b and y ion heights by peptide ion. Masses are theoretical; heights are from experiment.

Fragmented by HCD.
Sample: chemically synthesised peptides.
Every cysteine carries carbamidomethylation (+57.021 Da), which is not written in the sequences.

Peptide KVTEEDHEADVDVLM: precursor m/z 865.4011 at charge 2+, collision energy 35
150.058, 81 <y1>
228.171, 50 <b2>
263.142, 145 <y2>
329.218, 19 <b3>
420.198, 32 <b7^2>
458.261, 13 <b4>
484.720, 108 <b8^2>
520.238, 89 <b9^2>
577.752, 415 <b10^2>
587.304, 20 <b5>
627.286, 103 <b11^2>
684.799, 999 <b12^2>
702.330, 50 <b6>
734.334, 82 <b13^2>
790.876, 27 <b14^2>
839.389, 56 <b7>
968.432, 57 <b8>
1039.469, 21 <b9>
1154.496, 49 <b10>
1253.564, 18 <b11>
1368.591, 72 <b12>
1467.660, 15 <b13>

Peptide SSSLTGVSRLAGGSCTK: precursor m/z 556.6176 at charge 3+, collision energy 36
147.113, 150 <y1>
175.071, 159 <b2>
248.160, 186 <y2>
262.103, 55 <b3>
375.187, 9 <b4>
408.191, 77 <y3>
475.248, 12 <y9^2>
476.235, 11 <b5>
495.223, 40 <y4>
518.764, 101 <y10^2>
552.245, 49 <y5>
568.298, 99 <y11^2>
596.809, 705 <y12^2>
609.266, 171 <y6>
647.333, 999 <y13^2>
680.303, 94 <y7>
703.875, 209 <y14^2>
747.391, 299 <y15^2>
790.907, 34 <y16^2>
793.387, 66 <y8>
949.488, 7 <y9>
1036.520, 61 <y10>
1192.610, 34 <y12>
1293.658, 12 <y13>

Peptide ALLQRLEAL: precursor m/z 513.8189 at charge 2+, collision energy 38
132.102, 466 <y1>
185.128, 324 <b2>
203.139, 166 <y2>
582.372, 112 <b5>
601.367, 152 <y5>
729.425, 642 <y6>
824.499, 345 <b7>
842.509, 999 <y7>
895.536, 69 <b8>
955.594, 47 <y8>